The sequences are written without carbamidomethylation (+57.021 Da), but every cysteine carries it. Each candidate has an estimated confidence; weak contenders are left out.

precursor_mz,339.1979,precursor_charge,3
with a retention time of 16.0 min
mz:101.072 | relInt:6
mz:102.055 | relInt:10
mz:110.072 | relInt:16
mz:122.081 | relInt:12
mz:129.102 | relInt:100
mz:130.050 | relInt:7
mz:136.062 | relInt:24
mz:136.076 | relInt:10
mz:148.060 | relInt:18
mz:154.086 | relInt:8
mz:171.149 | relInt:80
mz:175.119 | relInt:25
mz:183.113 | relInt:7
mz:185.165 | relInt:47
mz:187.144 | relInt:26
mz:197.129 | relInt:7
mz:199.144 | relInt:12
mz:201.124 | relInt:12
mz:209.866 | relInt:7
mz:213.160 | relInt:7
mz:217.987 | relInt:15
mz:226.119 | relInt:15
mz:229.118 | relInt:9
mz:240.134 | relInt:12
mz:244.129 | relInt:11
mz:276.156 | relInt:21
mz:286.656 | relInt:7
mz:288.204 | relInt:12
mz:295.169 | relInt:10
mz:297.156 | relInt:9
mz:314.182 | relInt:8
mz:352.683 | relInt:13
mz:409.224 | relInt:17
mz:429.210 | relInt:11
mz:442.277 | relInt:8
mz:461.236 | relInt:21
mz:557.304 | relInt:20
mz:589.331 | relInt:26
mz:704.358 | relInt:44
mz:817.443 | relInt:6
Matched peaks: 148.06 = y1, 276.16 = y2, 461.24 = y4, 589.33 = y5, 295.17 = y5^2, 704.36 = y6, 352.68 = y6^2, 817.44 = y7, 409.22 = y7^2, 199.14 = b2, 130.05 = y1-H2O, 286.66 = y5-NH3^2, 171.15 = a2, 314.18 = internal-KGQ, 429.21 = internal-DKGQ, 442.28 = internal-KGQK, 101.07 = Imm-Q, 102.06 = Imm-E
Putative peptide: VVIDKGQKE (confidence 0.99)
Modifications: none
Molecular formula: C44H78N12O15
Error: +0.9 ppm
Explained intensity: 44%
Backbone bonds with an ion: 6 of 8
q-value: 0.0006
Observed mass: 1014.572 Da
Order not fixed by the main ion series: G6-Q7

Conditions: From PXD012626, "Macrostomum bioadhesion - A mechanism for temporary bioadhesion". Sample source (organism): Macrostomum lignano. The sample: strain: DV1. Proteolysis: trypsin. The instrument was Q Exactive, and the fragmentation method was HCD.